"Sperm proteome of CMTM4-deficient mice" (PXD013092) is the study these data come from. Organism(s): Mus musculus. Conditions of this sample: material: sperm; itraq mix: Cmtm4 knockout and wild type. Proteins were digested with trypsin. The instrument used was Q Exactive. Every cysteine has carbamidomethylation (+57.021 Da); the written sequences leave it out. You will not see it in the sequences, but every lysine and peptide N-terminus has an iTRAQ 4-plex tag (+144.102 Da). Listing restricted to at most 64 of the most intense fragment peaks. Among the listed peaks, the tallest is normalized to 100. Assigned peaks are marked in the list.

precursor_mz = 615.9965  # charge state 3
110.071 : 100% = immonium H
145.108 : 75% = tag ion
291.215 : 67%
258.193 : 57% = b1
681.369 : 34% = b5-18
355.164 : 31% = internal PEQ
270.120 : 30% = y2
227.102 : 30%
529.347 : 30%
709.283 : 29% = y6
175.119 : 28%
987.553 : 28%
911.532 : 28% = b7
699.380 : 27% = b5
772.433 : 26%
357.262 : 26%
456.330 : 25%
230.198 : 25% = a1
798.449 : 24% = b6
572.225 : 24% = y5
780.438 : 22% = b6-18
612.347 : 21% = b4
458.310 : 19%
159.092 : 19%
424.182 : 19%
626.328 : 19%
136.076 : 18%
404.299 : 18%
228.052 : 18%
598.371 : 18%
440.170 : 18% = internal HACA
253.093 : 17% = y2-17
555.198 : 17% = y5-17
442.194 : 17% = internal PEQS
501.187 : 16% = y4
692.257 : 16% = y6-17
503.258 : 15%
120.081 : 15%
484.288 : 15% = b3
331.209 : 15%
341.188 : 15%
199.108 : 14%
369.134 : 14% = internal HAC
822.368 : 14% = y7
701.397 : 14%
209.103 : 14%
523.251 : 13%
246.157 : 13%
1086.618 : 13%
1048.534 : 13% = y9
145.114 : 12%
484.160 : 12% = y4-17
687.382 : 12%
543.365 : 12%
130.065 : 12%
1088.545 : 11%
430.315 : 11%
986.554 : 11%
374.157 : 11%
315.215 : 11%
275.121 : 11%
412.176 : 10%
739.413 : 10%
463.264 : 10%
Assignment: IPEQSVLLLHACAHN [99%]
PTMs: only the fixed ones | Calculated monoisotopic mass: 1844.9689 Da | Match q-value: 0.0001 | From protein: Aspartate aminotransferase, mitochondrial (Got2, P05202) | Position in protein: 201-215 | Order taken from the database: P2-E3, C12-A13, H14-N15